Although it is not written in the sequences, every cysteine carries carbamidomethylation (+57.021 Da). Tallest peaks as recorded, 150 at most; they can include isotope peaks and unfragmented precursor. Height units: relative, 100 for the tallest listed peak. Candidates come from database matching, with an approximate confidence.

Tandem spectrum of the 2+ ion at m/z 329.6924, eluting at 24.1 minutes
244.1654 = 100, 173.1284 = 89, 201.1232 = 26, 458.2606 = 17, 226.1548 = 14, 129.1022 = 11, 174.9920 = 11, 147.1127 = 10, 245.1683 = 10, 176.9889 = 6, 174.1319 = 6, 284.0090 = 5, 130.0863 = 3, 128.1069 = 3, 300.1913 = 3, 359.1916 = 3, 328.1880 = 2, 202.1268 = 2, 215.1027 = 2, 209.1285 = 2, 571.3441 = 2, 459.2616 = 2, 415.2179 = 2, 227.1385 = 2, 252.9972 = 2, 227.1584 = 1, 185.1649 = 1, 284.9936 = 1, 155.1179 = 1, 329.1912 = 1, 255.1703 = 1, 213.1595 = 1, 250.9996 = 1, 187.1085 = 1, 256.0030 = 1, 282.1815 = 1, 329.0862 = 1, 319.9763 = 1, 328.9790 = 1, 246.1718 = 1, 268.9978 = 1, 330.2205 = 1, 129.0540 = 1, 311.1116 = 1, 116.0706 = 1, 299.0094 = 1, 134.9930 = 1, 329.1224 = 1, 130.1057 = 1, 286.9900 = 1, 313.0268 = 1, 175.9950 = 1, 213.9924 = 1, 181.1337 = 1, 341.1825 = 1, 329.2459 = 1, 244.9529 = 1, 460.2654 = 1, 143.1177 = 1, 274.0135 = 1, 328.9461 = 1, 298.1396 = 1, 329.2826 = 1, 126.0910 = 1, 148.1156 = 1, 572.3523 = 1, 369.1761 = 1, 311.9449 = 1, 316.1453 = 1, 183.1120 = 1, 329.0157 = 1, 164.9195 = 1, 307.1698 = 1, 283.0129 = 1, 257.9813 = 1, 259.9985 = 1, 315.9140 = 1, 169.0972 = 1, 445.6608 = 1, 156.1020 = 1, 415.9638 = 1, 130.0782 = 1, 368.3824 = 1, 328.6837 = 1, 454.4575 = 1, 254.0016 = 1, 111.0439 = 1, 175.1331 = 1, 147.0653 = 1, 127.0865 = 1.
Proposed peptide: SLVDPK
Certainty: strong, 90%
Other candidates: SIVDPK [very weak, 10%]
Leucine and isoleucine cannot be told apart here.
PTMs: none
Formula: C29H51N7O10
Share of listed intensity explained: 86%
Bond coverage: 5 of 5
Ion assignments (first sequence): y1-H2O = 129.1022 | y1-NH3 = 130.0863 | y1-H2O 13C = 130.1057 | y1 = 147.1127 | y1 13C = 148.1156 | a2 = 173.1284 | a2 13C = 174.1319 | a2 13C2 = 175.1331 | b2-H2O = 183.1120 | int(LV-CO) = 185.1649 | int(VD-CO) = 187.1085 | b2 = 201.1232 | b2 13C = 202.1268 | int(LV) = 213.1595 | int(VD) = 215.1027 | y2-H2O = 226.1548 | y2-NH3 = 227.1385 | y2-H2O 13C = 227.1584 | y2 = 244.1654 | y2 13C = 245.1683 | y2 13C2 = 246.1718 | b3-H2O = 282.1815 | b3 = 300.1913 | int(LVD) = 328.1880 | y3-H2O = 341.1825 | y3 = 359.1916 | b4 = 415.2179 | y4 = 458.2606 | y4 13C = 459.2616 | y4 13C2 = 460.2654 | y5 = 571.3441 | y5 13C = 572.3523

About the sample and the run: Sample source (organism): Homo sapiens. Digestion was done with trypsin. Precursors were fragmented using HCD.